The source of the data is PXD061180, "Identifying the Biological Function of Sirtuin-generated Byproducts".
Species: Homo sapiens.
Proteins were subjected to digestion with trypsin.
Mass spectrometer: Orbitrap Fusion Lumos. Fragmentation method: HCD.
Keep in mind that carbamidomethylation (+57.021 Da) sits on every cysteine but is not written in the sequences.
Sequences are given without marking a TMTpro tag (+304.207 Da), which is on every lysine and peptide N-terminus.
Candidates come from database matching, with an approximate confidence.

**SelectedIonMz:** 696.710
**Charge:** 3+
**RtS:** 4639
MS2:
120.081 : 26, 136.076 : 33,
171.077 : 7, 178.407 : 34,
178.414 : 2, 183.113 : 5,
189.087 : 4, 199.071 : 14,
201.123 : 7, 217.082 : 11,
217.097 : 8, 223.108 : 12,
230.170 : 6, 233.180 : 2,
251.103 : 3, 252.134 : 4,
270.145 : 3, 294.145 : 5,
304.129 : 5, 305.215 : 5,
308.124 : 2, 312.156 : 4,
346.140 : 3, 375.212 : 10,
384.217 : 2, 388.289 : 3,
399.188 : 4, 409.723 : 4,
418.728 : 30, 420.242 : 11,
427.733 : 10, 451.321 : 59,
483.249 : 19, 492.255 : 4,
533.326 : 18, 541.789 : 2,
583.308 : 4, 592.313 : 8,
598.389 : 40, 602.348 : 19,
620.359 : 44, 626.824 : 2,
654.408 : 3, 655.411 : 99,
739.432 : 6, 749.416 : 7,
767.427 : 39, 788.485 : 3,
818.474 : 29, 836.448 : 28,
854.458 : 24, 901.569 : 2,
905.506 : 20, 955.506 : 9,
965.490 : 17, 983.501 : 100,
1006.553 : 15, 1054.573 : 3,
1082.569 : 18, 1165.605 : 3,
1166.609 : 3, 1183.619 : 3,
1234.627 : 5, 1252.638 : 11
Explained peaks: 451.321 y1 +K, 598.389 y2 +F, 655.411 y3 +G, 818.474 y4 +Y, 905.506 y5 +S, 1006.553 y6 +T, 420.242 b1 +D, 533.326 b2 +L, 620.359 b3 +S, 767.427 b4 +F, 854.458 b5 +S, 983.501 b6 +E, 1082.569 b7 +V, 1183.619 b8 +T, 602.348 b3-H2O, 749.416 b4-H2O, 836.448 b5-H2O, 965.490 b6-H2O, 1165.605 b8-H2O, 1252.638 b9-H2O, 739.432 a4, 955.506 a6, 1054.573 a7, 171.077 internal TS-H2O, 183.113 internal LS-H2O, 189.087 internal TS, 199.071 internal SE-H2O, 201.123 internal LS, 217.082 internal SE, 223.108 internal SY-CO, 251.103 internal SY, 308.124 internal SYG, 120.081 imm. F, 136.076 imm. Y, 305.215 whole tag, 1166.609 b8-H2O M+1
Top candidate: DLSFSEVTSYGFK [99%]
Molecular formula: C84[13C]14H148N16[15N]4O29; Monoisotopic mass: 2087.1072 Da; Intensity explained: 80%; Backbone bonds with an ion: 12 of 12; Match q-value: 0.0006; Protein match: Collagen alpha-1(XII) chain (COL12A1, Q99715); Residues: 637-649; Precursor neutral mass: 2087.108 Da; Order taken from the database: none